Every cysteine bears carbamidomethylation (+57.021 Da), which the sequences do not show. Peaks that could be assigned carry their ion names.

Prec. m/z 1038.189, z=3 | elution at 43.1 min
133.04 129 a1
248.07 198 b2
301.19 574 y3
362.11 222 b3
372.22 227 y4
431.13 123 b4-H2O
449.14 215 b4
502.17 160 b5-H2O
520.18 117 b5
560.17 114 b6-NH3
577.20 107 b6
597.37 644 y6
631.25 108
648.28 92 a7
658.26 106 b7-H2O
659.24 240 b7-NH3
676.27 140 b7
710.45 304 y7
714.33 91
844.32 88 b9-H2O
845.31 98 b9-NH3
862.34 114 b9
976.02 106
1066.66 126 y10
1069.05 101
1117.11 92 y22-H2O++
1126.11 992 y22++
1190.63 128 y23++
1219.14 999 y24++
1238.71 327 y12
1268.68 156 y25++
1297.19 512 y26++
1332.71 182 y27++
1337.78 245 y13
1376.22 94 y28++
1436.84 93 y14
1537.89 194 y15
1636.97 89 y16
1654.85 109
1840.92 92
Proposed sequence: CSNSAGVGEPSEATEVTVVGDKLDIPKAPGK 0.99
Modifications: only the fixed ones
Matched intensity: 93%
Bond coverage: 18 of 30
Precursor neutral mass: 3111.545 Da

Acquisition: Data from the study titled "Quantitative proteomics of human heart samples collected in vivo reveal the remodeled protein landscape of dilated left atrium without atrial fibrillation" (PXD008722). The biological material was derived from Homo sapiens. Sample conditions: material: right atrium biopsy; clinical group: mitral valve regurgitation; fraction: 7. The digestion used trypsin. The instrument was Q Exactive, and the fragmentation method was HCD.